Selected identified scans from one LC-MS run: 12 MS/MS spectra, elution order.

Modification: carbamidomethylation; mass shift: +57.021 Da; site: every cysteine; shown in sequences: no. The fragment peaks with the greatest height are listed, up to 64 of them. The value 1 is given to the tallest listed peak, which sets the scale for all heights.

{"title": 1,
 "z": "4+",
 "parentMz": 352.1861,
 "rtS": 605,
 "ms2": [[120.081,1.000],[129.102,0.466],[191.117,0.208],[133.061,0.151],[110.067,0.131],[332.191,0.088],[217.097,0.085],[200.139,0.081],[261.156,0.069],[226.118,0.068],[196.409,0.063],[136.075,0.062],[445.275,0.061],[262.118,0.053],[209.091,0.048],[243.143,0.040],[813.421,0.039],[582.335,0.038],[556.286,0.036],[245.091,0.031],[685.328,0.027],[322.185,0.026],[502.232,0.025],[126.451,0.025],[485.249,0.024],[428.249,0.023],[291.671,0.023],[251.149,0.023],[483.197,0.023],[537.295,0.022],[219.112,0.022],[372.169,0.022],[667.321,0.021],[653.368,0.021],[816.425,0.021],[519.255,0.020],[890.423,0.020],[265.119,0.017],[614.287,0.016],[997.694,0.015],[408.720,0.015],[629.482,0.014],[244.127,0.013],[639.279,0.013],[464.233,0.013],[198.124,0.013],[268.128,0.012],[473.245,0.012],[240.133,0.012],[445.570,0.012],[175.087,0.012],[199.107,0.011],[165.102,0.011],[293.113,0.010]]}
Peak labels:
  120.081 Imm-F
  133.061 y(1)+
  136.075 Imm-Y
  191.117 a(2)+
  200.139 internal-AK
  219.112 b(2)+
  243.143 y(2)-H2O+
  244.127 y(2)-NH3+
  251.149 internal-HL
  261.156 y(2)+
  262.118 internal-FN
  265.119 internal-EY-CO
  291.671 y(5)++
  293.113 internal-EY
  322.185 internal-AHL
  332.191 y(3)+
  408.720 y(7)++
  428.249 y(4)-NH3+
  445.275 y(4)+
  445.570 y(11)+++
  464.233 y(8)-H2O++
  473.245 y(8)++
  485.249 internal-YAHL
  519.255 internal-FNKE
  537.295 y(9)++
  582.335 y(5)+
  653.368 y(6)+
  816.425 y(7)+
Best hit: AFNKEYAHLAKN 0.99

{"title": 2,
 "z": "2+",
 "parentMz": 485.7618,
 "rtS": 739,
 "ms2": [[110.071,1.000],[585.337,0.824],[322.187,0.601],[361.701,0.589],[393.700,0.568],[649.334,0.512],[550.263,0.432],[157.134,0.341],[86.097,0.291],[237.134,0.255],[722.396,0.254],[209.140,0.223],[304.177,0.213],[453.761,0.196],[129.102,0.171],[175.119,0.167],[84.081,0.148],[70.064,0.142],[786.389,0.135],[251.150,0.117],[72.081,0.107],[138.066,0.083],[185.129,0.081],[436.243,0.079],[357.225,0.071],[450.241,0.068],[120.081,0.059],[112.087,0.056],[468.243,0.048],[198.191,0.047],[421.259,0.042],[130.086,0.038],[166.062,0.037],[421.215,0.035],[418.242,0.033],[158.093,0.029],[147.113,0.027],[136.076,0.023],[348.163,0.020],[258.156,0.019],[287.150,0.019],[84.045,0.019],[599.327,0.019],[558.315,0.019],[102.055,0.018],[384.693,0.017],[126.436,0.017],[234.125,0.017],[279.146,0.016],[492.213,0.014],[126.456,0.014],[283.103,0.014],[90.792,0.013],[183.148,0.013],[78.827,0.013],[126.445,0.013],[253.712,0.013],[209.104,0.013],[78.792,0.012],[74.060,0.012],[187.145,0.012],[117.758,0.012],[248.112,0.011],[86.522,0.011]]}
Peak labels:
  72.081 Imm-V
  84.045 Imm-E-H2O
  86.097 Imm-L/I
  102.055 Imm-E
  110.071 Imm-H
  112.087 Imm-R-NH3
  157.134 a(2)+
  158.093 y(1)-NH3+
  175.119 y(1)+
  185.129 b(2)+
  209.140 internal-HV-CO
  237.134 internal-HV
  251.150 internal-LH
  258.156 y(2)-CH4SO+
  304.177 b(3)-H2O+
  322.187 b(3)+
  357.225 y(3)-CH4SO+
  361.701 y(6)-CH4SO++
  384.693 y(6)-H2O++
  393.700 y(6)++
  418.242 y(7)-CH4SO++
  421.259 b(4)+
  450.241 y(7)++
  453.761 parent-CH4SO++
  550.263 y(4)+
  585.337 y(5)-CH4SO+
  649.334 y(5)+
  722.396 y(6)-CH4SO+
  786.389 y(6)+
Best hit: ALHVEVM(+15.99)R 0.99

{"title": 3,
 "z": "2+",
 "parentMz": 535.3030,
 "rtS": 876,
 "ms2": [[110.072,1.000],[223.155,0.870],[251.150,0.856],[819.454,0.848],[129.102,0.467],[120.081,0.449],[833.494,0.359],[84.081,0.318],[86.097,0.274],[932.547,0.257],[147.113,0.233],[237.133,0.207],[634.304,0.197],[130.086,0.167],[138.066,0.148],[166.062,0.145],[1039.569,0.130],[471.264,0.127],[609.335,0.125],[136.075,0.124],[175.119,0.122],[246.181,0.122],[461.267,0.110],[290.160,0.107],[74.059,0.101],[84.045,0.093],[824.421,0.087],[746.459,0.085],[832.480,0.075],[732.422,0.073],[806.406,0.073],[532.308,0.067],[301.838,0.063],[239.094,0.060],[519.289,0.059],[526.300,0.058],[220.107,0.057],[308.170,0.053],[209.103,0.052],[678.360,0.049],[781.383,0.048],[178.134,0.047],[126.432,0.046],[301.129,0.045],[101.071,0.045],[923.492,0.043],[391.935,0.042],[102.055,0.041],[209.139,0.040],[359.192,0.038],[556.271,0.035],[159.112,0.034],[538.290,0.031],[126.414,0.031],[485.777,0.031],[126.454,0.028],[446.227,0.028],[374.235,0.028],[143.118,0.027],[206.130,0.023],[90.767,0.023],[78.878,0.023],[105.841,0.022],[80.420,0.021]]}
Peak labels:
  84.045 Imm-Q-NH3
  84.081 Imm-K-NH3
  86.097 Imm-L/I
  101.071 Imm-Q
  110.072 Imm-H
  129.102 y(1)-H2O+
  130.086 y(1)-NH3+
  147.113 y(1)+
  223.155 a(2)+
  246.181 y(2)+
  251.150 b(2)+
  359.192 internal-SSLA
  374.235 y(3)+
  461.267 y(4)+
  526.300 parent-H2O++
  532.308 y(5)+
  538.290 b(5)+
  609.335 b(6)+
  678.360 b(7)-H2O+
  732.422 y(7)+
  806.406 b(8)-H2O+
  819.454 y(8)+
  824.421 b(8)+
  923.492 b(9)+
  932.547 y(9)+
Best hit: HLSSLASQVK 0.99

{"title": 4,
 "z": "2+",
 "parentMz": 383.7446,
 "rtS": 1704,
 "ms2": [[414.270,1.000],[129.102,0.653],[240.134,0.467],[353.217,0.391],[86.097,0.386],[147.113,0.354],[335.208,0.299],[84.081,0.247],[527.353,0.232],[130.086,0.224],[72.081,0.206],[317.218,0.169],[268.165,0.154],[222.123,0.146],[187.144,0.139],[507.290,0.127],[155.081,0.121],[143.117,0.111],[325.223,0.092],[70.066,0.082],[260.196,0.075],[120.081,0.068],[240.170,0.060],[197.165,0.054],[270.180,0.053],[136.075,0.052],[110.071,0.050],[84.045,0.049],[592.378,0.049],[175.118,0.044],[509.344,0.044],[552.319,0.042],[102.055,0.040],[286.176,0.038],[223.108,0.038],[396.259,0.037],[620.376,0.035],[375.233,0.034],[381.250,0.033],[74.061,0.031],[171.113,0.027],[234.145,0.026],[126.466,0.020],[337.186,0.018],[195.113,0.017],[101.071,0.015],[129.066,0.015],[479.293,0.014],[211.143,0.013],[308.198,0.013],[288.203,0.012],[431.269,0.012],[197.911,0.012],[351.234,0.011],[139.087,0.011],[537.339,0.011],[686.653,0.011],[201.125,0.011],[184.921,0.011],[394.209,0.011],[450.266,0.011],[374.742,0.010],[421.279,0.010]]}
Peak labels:
  70.066 Imm-P
  84.045 a(1)+
  84.081 Imm-K-NH3
  86.097 Imm-L/I
  101.071 Imm-Q
  129.102 y(1)-H2O+
  130.086 y(1)-NH3+
  143.117 internal-GI-CO
  147.113 y(1)+
  155.081 internal-PG
  171.113 internal-GI
  211.143 internal-LP
  222.123 b(2)-H2O+
  223.108 b(2)-NH3+
  240.134 b(2)+
  260.196 y(2)+
  268.165 internal-LPG
  317.218 y(3)+
  325.223 a(3)+
  335.208 b(3)-H2O+
  353.217 b(3)+
  374.742 parent-H2O++
  375.233 parent-NH3++
  381.250 internal-LPGI
  396.259 y(4)-H2O+
  414.270 y(4)+
  450.266 b(4)+
  479.293 a(5)+
  507.290 b(5)+
  527.353 y(5)+
  592.378 a(6)+
  620.376 b(6)+
Best hit: (-17.03)-QKLPGIK 0.99

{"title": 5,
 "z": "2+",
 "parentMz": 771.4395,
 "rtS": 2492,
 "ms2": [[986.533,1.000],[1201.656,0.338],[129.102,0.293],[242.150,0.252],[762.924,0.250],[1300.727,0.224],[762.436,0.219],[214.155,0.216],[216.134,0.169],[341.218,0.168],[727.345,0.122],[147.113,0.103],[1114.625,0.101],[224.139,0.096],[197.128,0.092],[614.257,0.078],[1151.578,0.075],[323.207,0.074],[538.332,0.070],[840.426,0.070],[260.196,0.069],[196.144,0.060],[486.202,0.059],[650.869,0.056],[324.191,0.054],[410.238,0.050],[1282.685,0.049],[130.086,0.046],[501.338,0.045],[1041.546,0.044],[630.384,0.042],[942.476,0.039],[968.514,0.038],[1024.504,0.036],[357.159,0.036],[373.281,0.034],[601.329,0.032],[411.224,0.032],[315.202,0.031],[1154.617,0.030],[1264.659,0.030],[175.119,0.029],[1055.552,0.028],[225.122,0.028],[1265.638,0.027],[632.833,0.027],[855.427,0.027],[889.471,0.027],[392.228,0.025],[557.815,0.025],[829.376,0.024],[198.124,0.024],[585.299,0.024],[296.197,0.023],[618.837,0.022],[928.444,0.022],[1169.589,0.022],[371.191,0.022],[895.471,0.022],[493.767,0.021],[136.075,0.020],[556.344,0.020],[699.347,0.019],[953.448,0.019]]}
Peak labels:
  129.102 y(1)-H2O+
  130.086 y(1)-NH3+
  147.113 y(1)+
  198.124 internal-SK-H2O
  214.155 a(2)+
  216.134 internal-SK
  224.139 b(2)-H2O+
  225.122 b(2)-NH3+
  242.150 b(2)+
  260.196 y(2)+
  315.202 internal-VSK
  323.207 b(3)-H2O+
  324.191 b(3)-NH3+
  341.218 b(3)+
  357.159 internal-PCV
  371.191 internal-EQL
  373.281 y(3)+
  410.238 b(4)-H2O+
  411.224 b(4)-NH3+
  486.202 internal-PCVE
  493.767 y(8)++
  501.338 y(4)+
  538.332 b(5)-H2O+
  556.344 b(5)+
  557.815 y(9)++
  585.299 b(10)++
  601.329 y(10)++
  614.257 internal-PCVEQ
  630.384 y(5)+
  632.833 b(11)-H2O++
  650.869 y(11)++
  727.345 internal-PCVEQL
  762.436 parent-H2O++
  762.924 parent-NH3++
  889.471 y(7)+
  895.471 b(8)-NH3+
  968.514 y(8)-H2O+
  986.533 y(8)+
  1024.504 b(9)-NH3+
  1041.546 b(9)+
  1114.625 y(9)+
  1151.578 b(10)-H2O+
  1169.589 b(10)+
  1201.656 y(10)+
  1264.659 b(11)-H2O+
  1265.638 b(11)-NH3+
  1282.685 b(11)+
  1300.727 y(11)+
Best hit: QLVSKPCVEQLIK 0.99

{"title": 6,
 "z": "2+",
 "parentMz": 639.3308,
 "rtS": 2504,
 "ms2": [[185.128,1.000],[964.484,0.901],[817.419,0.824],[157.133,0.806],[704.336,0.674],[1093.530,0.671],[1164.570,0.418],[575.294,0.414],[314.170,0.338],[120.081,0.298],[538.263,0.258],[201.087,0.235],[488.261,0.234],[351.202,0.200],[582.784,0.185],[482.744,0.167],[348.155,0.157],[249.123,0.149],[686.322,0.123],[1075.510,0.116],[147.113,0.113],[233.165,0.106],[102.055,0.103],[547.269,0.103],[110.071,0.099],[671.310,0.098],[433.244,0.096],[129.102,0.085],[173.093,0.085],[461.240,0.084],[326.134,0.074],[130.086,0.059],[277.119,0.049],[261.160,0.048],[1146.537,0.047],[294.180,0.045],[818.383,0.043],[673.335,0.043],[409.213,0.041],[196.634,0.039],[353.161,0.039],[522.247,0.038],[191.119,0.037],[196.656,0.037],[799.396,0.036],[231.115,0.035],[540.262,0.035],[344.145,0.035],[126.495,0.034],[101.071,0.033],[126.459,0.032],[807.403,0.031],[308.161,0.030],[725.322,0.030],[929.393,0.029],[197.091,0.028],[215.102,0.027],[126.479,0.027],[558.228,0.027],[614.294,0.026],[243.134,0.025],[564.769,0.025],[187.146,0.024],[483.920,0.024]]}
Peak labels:
  102.055 Imm-E
  110.071 Imm-H
  120.081 Imm-F
  129.102 y(1)-H2O+
  130.086 y(1)-NH3+
  147.113 y(1)+
  157.133 a(2)+
  173.093 internal-AE-CO
  185.128 b(2)+
  201.087 internal-AE
  233.165 internal-FL-CO
  243.134 internal-LE
  249.123 internal-EF-CO
  261.160 internal-FL
  277.119 internal-EF
  294.180 y(2)+
  314.170 b(3)+
  348.155 internal-AEF
  351.202 y(3)+
  409.213 y(7)++
  433.244 a(4)+
  461.240 b(4)+
  482.744 y(8)++
  488.261 y(4)+
  538.263 y(9)-H2O++
  547.269 y(9)++
  575.294 y(5)+
  582.784 y(10)++
  686.322 y(6)-H2O+
  704.336 y(6)+
  817.419 y(7)+
  964.484 y(8)+
  1075.510 y(9)-H2O+
  1093.530 y(9)+
  1164.570 y(10)+
Best hit: IAEFLESHGFK 0.99

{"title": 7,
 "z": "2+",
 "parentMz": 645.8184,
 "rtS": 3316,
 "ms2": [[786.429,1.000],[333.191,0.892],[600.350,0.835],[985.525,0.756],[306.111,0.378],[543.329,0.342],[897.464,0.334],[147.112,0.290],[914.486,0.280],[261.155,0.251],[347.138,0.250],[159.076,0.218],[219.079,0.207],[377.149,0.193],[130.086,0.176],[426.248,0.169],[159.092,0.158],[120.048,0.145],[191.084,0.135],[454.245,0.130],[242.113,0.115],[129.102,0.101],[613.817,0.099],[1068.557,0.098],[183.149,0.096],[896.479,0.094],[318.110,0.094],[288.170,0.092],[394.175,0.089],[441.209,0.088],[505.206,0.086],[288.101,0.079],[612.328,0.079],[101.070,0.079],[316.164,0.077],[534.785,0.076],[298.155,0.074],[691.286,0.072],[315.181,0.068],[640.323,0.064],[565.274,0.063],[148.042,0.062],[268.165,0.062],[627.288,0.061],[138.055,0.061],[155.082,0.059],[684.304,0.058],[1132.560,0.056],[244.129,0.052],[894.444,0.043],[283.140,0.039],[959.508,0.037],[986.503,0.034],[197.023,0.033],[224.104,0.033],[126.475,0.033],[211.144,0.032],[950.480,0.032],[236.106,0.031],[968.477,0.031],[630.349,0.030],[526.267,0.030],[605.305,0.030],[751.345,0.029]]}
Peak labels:
  101.070 Imm-Q
  129.102 y(1)-H2O+
  130.086 y(1)-NH3+
  147.112 y(1)+
  155.082 internal-GP
  159.076 b(2)+
  159.092 Imm-W
  183.149 internal-PI-CO
  191.084 internal-AM(+15.99)-CO
  211.144 internal-PI
  219.079 internal-AM(+15.99)
  242.113 b(3)-CH4SO+
  268.165 internal-GPI
  288.101 b(3)-H2O+
  306.111 b(3)+
  315.181 y(2)-H2O+
  316.164 y(2)-NH3+
  333.191 y(2)+
  347.138 internal-M(+15.99)AQ
  377.149 b(4)+
  441.209 b(5)-CH4SO+
  454.245 internal-WGPI
  505.206 b(5)+
  543.329 y(4)+
  600.350 y(5)+
  613.817 parent-CH4SO++
  627.288 b(6)-CH4SO+
  691.286 b(6)+
  786.429 y(6)+
  894.444 b(9)-CH4SO+
  897.464 y(7)-NH3+
  914.486 y(7)+
  985.525 y(8)+
  1068.557 y(9)-CH4SO+
  1132.560 y(9)+
Best hit: SAM(+15.99)AQWGPIWK 0.99

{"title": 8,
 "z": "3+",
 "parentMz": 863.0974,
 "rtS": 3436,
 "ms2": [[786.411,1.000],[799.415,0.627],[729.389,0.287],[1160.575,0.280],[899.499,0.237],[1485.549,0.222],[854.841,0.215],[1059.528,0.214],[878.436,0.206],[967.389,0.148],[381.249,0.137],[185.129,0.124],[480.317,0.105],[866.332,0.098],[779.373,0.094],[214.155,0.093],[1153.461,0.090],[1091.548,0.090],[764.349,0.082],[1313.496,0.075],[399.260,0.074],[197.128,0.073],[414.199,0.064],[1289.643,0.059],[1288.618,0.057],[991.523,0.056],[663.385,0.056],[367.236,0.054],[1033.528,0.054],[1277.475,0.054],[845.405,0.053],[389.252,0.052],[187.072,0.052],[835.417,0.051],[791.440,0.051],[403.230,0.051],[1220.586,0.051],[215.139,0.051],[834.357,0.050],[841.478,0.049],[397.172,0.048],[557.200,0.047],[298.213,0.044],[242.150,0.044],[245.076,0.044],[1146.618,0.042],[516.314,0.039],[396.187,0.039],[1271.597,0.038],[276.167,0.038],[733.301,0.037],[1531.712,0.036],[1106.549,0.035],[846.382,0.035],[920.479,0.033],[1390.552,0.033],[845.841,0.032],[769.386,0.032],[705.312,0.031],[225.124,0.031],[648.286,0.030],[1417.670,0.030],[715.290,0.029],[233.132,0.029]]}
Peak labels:
  185.129 b(2)+
  197.128 internal-IT-H2O
  215.139 internal-IT
  276.167 y(2)+
  298.213 b(3)+
  381.249 b(4)-H2O+
  389.252 y(3)+
  399.260 b(4)+
  480.317 b(5)-H2O+
  729.389 y(6)+
  769.386 y(7)-NH3+
  786.411 y(7)+
  841.478 b(9)+
  899.499 y(8)+
  1059.528 y(9)+
  1160.575 y(10)+
  1271.597 y(11)-NH3+
  1417.670 y(12)+
  1531.712 y(13)+
Best hit: AIITVSANASQNEQTCIGPNELTR 0.99

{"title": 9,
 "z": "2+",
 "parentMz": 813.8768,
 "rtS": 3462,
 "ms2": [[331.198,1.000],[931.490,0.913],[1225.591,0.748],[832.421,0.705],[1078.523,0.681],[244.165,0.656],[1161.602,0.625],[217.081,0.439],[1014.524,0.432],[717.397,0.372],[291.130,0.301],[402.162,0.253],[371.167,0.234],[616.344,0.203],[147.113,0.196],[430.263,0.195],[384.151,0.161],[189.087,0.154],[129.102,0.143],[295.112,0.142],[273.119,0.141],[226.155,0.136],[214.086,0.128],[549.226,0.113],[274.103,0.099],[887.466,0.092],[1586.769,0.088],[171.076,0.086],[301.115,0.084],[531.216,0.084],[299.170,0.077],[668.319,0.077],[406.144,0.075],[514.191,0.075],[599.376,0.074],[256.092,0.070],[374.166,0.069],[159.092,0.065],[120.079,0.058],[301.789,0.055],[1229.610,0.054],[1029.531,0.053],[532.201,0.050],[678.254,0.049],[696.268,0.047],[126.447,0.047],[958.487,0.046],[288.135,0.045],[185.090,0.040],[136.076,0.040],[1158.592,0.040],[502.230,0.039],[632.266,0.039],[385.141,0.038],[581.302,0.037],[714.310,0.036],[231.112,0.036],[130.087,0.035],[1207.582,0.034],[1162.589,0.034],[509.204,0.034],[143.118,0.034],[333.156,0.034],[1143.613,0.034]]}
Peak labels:
  120.079 Imm-F
  129.102 y(1)-H2O+
  130.087 y(1)-NH3+
  147.113 y(1)+
  159.092 Imm-W
  185.090 internal-SP
  189.087 a(2)+
  217.081 b(2)+
  226.155 y(2)-H2O+
  244.165 y(2)+
  256.092 b(3)-H2O+
  274.103 b(3)+
  288.135 internal-TW
  295.112 internal-FM(+15.99)
  301.115 internal-DGQ
  331.198 y(3)+
  333.156 internal-GQF
  374.166 a(4)+
  384.151 b(4)-H2O+
  402.162 b(4)+
  430.263 y(4)+
  502.230 internal-VDTW
  509.204 internal-FM(+15.99)VD
  531.216 b(5)-H2O+
  532.201 b(5)-NH3+
  549.226 b(5)+
  616.344 y(5)+
  632.266 b(6)-CH4SO+
  668.319 y(11)-H2O++
  678.254 b(6)-H2O+
  696.268 b(6)+
  717.397 y(6)+
  832.421 y(7)+
  931.490 y(8)+
  1014.524 y(9)-CH4SO+
  1078.523 y(9)+
  1207.582 y(10)-H2O+
  1225.591 y(10)+
Best hit: TDGQFM(+15.99)VDTWVSPK 0.99
Probably mixed in: GLQVAEAACGAPELLK, charge 2, m/z 813.93; its peaks: b(3)+ 299.170, y(5)+ 599.376, y(8)+ 887.466, y(12)+ 1229.610

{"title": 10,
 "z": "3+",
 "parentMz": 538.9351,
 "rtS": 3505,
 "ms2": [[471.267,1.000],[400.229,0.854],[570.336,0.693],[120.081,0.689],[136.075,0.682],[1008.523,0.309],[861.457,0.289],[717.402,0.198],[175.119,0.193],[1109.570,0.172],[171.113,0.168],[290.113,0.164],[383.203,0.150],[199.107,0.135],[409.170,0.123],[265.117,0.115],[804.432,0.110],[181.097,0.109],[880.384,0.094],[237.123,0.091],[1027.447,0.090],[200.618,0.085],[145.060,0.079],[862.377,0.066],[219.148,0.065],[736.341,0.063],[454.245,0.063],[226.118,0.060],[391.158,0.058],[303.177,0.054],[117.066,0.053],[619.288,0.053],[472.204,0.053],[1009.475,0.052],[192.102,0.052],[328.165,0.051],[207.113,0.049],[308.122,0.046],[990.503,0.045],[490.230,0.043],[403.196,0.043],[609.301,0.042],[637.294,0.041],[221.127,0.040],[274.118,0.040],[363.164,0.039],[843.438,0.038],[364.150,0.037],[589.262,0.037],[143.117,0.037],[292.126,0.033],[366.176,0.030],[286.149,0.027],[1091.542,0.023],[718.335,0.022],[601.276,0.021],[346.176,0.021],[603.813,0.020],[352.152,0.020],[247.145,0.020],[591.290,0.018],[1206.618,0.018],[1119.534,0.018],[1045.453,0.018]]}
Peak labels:
  117.066 a(2)+
  120.081 Imm-F
  136.075 Imm-Y
  143.117 internal-VA-CO
  145.060 b(2)+
  171.113 internal-VA
  175.119 y(1)+
  181.097 internal-TP-H2O
  199.107 internal-TP
  200.618 y(3)++
  219.148 internal-FV-CO
  226.118 internal-PQ
  237.123 internal-YT-CO
  247.145 internal-FV
  265.117 internal-YT
  274.118 internal-FGS-H2O
  286.149 y(2)-NH3+
  290.113 b(3)-H2O+
  292.126 internal-FGS
  303.177 y(2)+
  308.122 b(3)+
  328.165 internal-PTF-H2O
  346.176 internal-PTF
  352.152 internal-SYT
  383.203 y(3)-NH3+
  391.158 b(4)-H2O+
  400.229 y(3)+
  403.196 internal-PTFG
  409.170 b(4)+
  454.245 y(4)-NH3+
  471.267 y(4)+
  490.230 internal-PTFGS
  570.336 y(5)+
  589.262 b(6)-H2O+
  603.813 y(11)++
  637.294 internal-PTFGSF
  717.402 y(6)+
  804.432 y(7)+
  843.438 y(8)-H2O+
  861.457 y(8)+
  880.384 b(9)-H2O+
  990.503 y(9)-H2O+
  1008.523 y(9)+
  1027.447 b(10)-H2O+
  1045.453 b(10)+
  1109.570 y(10)+
  1206.618 y(11)+
Best hit: GSYTPTFGSFVAPQR 0.99

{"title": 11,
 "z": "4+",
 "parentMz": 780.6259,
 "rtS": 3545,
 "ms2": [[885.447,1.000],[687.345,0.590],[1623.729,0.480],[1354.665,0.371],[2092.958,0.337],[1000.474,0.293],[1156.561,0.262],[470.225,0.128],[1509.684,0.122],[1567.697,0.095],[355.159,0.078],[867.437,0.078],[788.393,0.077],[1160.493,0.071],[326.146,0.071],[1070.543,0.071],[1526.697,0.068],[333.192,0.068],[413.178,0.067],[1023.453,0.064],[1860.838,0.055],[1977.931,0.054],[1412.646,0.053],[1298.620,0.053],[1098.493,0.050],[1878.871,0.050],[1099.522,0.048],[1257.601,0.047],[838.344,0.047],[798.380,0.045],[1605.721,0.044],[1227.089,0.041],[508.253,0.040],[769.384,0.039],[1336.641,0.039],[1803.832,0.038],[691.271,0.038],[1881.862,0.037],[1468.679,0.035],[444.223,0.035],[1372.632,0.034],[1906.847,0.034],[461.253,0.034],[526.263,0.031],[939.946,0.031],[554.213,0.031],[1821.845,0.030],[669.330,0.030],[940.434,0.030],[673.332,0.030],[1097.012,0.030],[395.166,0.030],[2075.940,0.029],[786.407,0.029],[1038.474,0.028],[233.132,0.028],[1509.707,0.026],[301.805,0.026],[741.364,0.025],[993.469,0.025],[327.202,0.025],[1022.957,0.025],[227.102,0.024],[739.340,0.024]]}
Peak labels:
  227.102 internal-PE
  326.146 internal-PNN
  333.192 y(2)+
  355.159 internal-PEQ
  413.178 internal-PNNS
  444.223 y(3)-NH3+
  461.253 y(3)+
  470.225 internal-PTGVD
  526.263 internal-PNNSI
  669.330 y(5)-H2O+
  673.332 internal-PNNSIF
  687.345 y(5)+
  739.340 internal-PTPEQW
  788.393 y(6)+
  798.380 b(8)-NH3+
  867.437 y(7)-H2O+
  885.447 y(7)+
  1000.474 y(8)+
  1022.957 y(18)++
  1156.561 y(10)+
  1257.601 y(11)+
  1336.641 y(12)-H2O+
  1354.665 y(12)+
Best hit: AAPNNSIFLFHACAHNPTGVDPTPEQWK 0.90

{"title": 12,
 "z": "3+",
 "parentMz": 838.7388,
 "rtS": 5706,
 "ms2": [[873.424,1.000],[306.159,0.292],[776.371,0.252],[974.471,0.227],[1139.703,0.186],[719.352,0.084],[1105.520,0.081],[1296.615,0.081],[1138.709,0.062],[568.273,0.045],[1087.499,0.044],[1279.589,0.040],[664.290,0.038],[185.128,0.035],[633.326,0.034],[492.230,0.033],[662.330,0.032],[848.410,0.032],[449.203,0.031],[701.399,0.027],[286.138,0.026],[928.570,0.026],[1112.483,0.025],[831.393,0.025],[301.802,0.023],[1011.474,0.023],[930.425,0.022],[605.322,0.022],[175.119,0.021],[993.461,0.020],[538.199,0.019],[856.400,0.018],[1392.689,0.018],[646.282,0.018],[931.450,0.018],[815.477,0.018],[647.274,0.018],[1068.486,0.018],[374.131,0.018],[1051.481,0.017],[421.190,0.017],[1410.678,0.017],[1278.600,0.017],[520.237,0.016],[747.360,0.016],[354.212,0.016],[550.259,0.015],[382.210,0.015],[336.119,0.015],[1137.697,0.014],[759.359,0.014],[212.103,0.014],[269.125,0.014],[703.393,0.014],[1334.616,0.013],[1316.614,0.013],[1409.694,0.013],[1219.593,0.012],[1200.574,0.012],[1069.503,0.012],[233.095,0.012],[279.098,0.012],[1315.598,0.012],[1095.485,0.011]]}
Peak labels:
  175.119 y(1)+
  185.128 b(2)+
  212.103 internal-PGG
  233.095 internal-MT
  269.125 internal-PGGG
  279.098 internal-YD
  286.138 internal-DGL
  306.159 y(2)+
  336.119 internal-YDG
  382.210 internal-PGGGI
  421.190 y(3)+
  449.203 internal-IYDG
  492.230 y(4)+
  520.237 b(5)+
  633.326 b(6)+
  662.330 y(6)+
  719.352 y(7)+
  747.360 b(7)+
  759.359 y(8)-NH3+
  776.371 y(8)+
  831.393 b(8)-NH3+
  848.410 b(8)+
  856.400 y(9)-NH3+
  873.424 y(9)+
  974.471 y(10)+
  993.461 b(9)-H2O+
  1011.474 b(9)+
  1051.481 b(10)-NH3+
  1068.486 b(10)+
  1087.499 y(11)-H2O+
  1105.520 y(11)+
  1200.574 y(12)-H2O+
  1278.600 b(12)-H2O+
  1279.589 b(12)-NH3+
  1296.615 b(12)+
  1315.598 y(13)-H2O+
  1316.614 y(13)-NH3+
  1392.689 b(13)-NH3+
  1409.694 b(13)+
Best hit: AIYDGLNTYGLDLMTPGGGIADMR 0.99

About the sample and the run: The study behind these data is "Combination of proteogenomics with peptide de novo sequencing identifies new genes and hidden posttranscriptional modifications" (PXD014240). Organism of origin: Sordaria macrospora. Recorded for this sample: strain: R19027 (wild type); genotype: wild type; genome: PRJNA391581; material: mycelium; time: 7 days; medium: BMM liquid medium; method: trypsin digestion, pH 8. Protease used: trypsin.